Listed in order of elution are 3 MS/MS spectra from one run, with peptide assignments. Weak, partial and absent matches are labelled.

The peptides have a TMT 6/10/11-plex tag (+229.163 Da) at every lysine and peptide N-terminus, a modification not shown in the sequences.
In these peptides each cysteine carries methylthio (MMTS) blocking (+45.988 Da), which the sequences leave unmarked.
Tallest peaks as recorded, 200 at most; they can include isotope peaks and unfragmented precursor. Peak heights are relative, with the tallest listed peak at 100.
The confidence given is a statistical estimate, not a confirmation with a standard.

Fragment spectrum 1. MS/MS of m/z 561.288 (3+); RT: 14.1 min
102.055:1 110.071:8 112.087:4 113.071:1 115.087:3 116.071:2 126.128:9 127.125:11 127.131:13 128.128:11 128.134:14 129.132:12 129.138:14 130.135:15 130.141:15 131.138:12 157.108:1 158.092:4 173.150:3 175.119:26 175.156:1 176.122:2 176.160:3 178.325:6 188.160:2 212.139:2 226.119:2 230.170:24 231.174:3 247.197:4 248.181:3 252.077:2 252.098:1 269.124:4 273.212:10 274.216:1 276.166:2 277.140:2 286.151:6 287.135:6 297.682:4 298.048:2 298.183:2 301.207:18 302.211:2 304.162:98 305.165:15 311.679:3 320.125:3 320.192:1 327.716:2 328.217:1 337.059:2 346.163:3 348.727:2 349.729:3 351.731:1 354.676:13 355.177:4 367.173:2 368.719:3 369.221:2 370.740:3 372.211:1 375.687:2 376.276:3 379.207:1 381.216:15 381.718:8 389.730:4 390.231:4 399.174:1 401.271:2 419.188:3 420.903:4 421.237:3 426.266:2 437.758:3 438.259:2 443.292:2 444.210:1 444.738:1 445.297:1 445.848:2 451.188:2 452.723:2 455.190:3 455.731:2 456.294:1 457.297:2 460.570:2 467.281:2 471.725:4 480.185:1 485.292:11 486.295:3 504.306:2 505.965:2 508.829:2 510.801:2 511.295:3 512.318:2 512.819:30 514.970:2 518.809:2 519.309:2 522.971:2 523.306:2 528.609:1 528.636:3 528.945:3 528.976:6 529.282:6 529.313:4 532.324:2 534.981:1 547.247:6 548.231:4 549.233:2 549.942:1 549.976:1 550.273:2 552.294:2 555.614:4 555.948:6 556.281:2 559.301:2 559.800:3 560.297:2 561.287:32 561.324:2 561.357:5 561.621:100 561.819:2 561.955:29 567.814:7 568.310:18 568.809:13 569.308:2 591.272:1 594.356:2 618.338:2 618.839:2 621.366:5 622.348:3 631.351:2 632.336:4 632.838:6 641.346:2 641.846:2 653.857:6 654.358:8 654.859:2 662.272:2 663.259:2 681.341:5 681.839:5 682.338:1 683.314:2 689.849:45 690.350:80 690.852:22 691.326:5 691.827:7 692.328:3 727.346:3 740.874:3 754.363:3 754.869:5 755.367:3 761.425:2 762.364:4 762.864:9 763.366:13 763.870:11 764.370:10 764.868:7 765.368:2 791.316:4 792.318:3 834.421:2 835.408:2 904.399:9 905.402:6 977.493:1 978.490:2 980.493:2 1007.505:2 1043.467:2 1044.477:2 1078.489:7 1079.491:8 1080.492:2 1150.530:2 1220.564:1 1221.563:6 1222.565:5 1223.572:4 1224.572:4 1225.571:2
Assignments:
304.162	y(2)+
689.849	b(10)++
561.287	prec+++
175.119	y(1)+
230.170	tag ion
301.207	b(1)+
305.165	y(2)+ isotope
130.135	reporter
381.216	b(5)-NH3++
130.141	reporter
129.138	reporter
128.134	reporter
127.131	reporter
131.138	reporter
129.132	reporter
127.125	reporter
485.292	b(3)+
128.128	reporter
273.212	a(1)+
904.399	y(7)+
126.128	reporter
381.718	b(5)-NH3++ isotope
110.071	imm. H
691.827	y(11)++ isotope
567.814	b(8)++
555.948	prec-NH3+++ isotope
287.135	y(2)-NH3+
632.838	b(9)++ isotope
905.402	y(7)+ isotope
286.151	y(2)-H2O+
681.341	b(10)-NH3++
681.839	b(10)-NH3++ isotope
691.326	y(11)++
791.316	y(6)+
548.231	y(4)+
555.614	prec-NH3+++
158.092	y(1)-NH3+
389.730	b(5)++
632.336	b(9)++
112.087	imm. R-NH3
311.679	b(4)++
692.328	y(11)++ 2nd isotope
437.758	b(6)-NH3++
231.174	tag ion isotope
792.318	y(6)+ isotope
486.295	b(3)+ isotope
419.188	y(3)+
622.348	b(4)+
438.259	b(6)-NH3++ isotope
556.281	prec-NH3+++ 2nd isotope
302.211	b(1)+ isotope
761.425	b(5)-NH3+
1044.477	y(8)-NH3+ isotope
549.233	y(4)+ isotope
559.301	b(8)-NH3++
457.297	a(3)+
663.259	y(5)+
176.122	y(1)+ isotope
594.356	a(4)+
467.281	b(3)-H2O+
1043.467	y(8)-NH3+
682.338	b(10)-NH3++ 2nd isotope
274.216	a(1)+ isotope
102.055	imm. E
157.108	y(1)-H2O+
Suggested sequence: APSHRLQDQ[Deamidated]DER [0.70] / APSHRLQ[Deamidated]DQDER [0.30]

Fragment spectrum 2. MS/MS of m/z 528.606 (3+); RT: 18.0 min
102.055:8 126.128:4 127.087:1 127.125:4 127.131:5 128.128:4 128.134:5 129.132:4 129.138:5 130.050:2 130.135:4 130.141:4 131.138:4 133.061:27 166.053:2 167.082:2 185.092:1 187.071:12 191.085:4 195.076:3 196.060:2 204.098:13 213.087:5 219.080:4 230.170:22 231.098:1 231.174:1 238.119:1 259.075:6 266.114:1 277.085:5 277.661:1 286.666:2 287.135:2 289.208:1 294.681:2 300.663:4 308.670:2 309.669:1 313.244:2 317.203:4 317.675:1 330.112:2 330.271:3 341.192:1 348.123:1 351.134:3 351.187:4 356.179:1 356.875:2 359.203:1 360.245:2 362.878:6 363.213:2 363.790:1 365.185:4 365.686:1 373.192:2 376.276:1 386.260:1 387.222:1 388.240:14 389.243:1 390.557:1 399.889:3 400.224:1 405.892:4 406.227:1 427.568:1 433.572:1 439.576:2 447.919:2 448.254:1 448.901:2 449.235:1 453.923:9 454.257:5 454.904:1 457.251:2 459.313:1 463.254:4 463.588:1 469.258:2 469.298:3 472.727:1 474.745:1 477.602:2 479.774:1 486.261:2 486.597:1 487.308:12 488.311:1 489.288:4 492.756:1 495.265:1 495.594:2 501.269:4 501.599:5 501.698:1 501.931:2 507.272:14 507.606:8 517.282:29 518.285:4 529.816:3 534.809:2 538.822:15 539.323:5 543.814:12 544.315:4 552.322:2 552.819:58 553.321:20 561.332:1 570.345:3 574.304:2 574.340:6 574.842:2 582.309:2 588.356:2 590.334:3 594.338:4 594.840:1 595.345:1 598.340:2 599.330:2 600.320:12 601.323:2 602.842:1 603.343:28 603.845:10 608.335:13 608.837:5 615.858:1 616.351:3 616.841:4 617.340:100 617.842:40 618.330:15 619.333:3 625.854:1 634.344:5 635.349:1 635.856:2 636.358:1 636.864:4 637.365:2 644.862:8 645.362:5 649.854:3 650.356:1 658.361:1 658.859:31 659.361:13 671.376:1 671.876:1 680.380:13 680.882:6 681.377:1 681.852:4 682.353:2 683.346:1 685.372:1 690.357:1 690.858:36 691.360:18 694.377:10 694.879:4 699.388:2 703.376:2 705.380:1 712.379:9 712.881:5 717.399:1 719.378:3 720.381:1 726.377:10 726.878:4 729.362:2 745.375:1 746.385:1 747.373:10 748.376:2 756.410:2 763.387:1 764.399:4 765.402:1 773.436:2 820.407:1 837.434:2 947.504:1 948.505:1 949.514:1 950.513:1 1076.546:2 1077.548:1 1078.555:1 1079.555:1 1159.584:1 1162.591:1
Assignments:
617.340	b(7)++
552.819	b(6)++
617.842	b(7)++ isotope
690.858	b(8)++
517.282	b(3)+
133.061	y(1)+
230.170	tag ion
553.321	b(6)++ isotope
691.360	b(8)++ isotope
618.330	b(4)+
507.272	prec-CH4SO+++
388.240	b(2)+
204.098	y(2)+
608.335	b(7)-H2O++
600.320	b(4)-H2O+
543.814	b(6)-H2O++
187.071	y(2)-NH3+
487.308	int(EK)
747.373	b(5)+
726.377	b(9)++
102.055	imm. E
507.606	prec-CH4SO+++ isotope
259.075	int(EM[Oxidation]-H2O)
608.837	b(7)-H2O++ isotope
634.344	int(KEM[Oxidation])
127.131	reporter
213.087	int(ET-H2O)
277.085	int(EM[Oxidation])
128.134	reporter
129.138	reporter
489.288	a(3)+
681.852	b(8)-H2O++
726.878	b(9)++ isotope
130.135	reporter
128.128	reporter
317.203	b(1)+
219.080	int(M[Oxidation]A)
544.315	b(6)-H2O++ isotope
518.285	b(3)+ isotope
191.085	int(M[Oxidation]A-CO)
131.138	reporter
130.141	reporter
126.128	reporter
129.132	reporter
127.125	reporter
469.298	int(EK-H2O)
570.345	int(TEK-H2O)
616.351	int(EKE)
351.134	y(3)+
719.378	a(5)+
590.334	a(4)+
619.333	b(4)+ isotope
330.112	int(EM[Oxidation]A-H2O)
773.436	y(5)-CH4SO+
748.376	b(5)+ isotope
360.245	a(2)+
837.434	y(5)+
588.356	int(TEK)
682.353	b(8)-H2O++ isotope
729.362	b(5)-H2O+
601.323	b(4)-H2O+ isotope
598.340	int(EKE-H2O)
287.135	y(3)-CH4SO+
488.311	int(EK) isotope
717.399	int(ETEK)
705.380	int(KEM[Oxidation]A)
231.098	int(ET)
763.387	int(EKEM[Oxidation])
389.243	b(2)+ isotope
820.407	y(5)-NH3+
635.349	int(KEM[Oxidation]) isotope
459.313	int(EK-CO)
289.208	a(1)+
348.123	int(EM[Oxidation]A)
720.381	a(5)+ isotope
231.174	tag ion isotope
Suggested sequence: SAETEKEM[Oxidation]AN [0.99]

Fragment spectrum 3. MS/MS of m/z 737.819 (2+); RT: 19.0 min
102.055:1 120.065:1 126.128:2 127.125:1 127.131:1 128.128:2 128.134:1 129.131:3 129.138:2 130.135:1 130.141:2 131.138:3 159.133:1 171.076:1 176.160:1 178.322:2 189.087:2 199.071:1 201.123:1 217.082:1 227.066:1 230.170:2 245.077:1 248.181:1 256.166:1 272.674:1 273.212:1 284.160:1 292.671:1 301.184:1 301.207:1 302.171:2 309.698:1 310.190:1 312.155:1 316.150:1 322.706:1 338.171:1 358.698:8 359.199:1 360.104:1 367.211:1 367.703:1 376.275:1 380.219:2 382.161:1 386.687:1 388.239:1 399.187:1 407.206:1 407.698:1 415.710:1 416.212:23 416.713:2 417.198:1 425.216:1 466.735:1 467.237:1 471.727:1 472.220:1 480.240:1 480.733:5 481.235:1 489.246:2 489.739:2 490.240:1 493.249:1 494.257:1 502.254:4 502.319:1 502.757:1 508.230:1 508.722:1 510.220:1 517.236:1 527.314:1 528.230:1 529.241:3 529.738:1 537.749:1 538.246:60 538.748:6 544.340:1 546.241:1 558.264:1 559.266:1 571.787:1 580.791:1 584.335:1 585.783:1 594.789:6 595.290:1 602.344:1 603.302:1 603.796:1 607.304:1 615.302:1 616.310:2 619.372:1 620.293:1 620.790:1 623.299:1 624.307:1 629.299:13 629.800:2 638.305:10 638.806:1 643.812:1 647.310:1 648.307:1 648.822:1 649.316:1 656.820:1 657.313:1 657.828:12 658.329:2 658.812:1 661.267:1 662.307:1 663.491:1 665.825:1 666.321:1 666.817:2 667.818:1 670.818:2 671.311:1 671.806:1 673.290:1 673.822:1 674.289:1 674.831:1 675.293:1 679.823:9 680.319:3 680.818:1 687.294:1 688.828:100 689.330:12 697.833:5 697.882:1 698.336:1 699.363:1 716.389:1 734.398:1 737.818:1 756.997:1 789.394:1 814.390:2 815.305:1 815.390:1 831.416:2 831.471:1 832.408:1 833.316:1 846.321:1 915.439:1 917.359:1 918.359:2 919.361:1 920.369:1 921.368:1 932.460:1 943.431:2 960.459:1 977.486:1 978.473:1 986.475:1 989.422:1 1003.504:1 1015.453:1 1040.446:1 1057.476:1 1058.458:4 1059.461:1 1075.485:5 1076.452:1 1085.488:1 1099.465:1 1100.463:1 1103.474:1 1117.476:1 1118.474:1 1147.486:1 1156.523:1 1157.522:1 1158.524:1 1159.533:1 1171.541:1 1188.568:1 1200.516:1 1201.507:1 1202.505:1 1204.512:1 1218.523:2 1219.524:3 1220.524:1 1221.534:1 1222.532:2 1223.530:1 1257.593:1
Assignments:
688.828	prec-H3PO4++
538.246	b(8)++
416.212	b(6)++
629.299	b(10)-H3PO4++
689.330	prec-H3PO4++ isotope
358.698	b(5)++
594.789	b(9)++
538.748	b(8)++ isotope
1075.485	b(8)+
480.733	b(7)++
1058.458	b(8)-NH3+
131.138	reporter
529.241	b(8)-H2O++
129.131	reporter
814.390	b(6)-NH3+
831.416	b(6)+
130.141	reporter
129.138	reporter
230.170	tag ion
302.171	y(3)-H3PO4+
943.431	b(7)-NH3+
629.800	b(10)-H3PO4++ isotope
126.128	reporter
128.128	reporter
416.713	b(6)++ isotope
189.087	y(2)-H3PO4+
127.131	reporter
699.363	b(5)-NH3+
737.818	prec++
130.135	reporter
128.134	reporter
716.389	b(5)+
127.125	reporter
960.459	b(7)+
301.207	b(1)+
417.198	y(4)-H3PO4+
595.290	b(9)++ isotope
1076.452	y(10)-H3PO4+
544.340	b(3)+
388.239	b(2)+
527.314	b(3)-NH3+
407.206	b(6)-H2O++
1188.568	b(9)+
273.212	a(1)+
584.335	b(4)-NH3+
585.783	b(9)-H2O++
833.316	y(8)-H3PO4+
245.077	int(DE)
1057.476	b(8)-H2O+
546.241	y(5)-H3PO4+
359.199	b(5)++ isotope
1059.461	b(8)-NH3+ isotope
481.235	b(7)++ isotope
1257.593	b(10)-H3PO4+
360.104	int(DDE)
661.267	y(6)-H3PO4+
471.727	b(7)-H2O++
102.055	y(1)-H2O+
217.082	int(DE-CO)
472.220	b(7)-NH3++
1171.541	b(9)-NH3+
529.738	b(8)-H2O++ isotope
815.390	b(6)-NH3+ isotope
407.698	b(6)-NH3++
932.460	a(7)+
227.066	int(DE-H2O)
120.065	y(1)+
989.422	y(9)-H3PO4+
Suggested sequence: ASRGDDEDIS[Phospho]T [0.95]

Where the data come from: Organism: Mus musculus. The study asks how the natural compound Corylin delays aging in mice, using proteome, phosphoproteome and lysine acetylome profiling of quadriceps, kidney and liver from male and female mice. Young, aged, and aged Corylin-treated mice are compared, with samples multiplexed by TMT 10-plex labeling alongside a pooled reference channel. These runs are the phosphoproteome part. Conditions of this sample: strain: C57BL/6J; material: quadriceps muscle; extract: TiO2 phosphopeptide enrichment (acetyl-lysine flow-through); sex: male; mixed groups: young, aged, aged + Corylin, pooled reference. The enzyme used for digestion was trypsin. Measured on Orbitrap Fusion Lumos.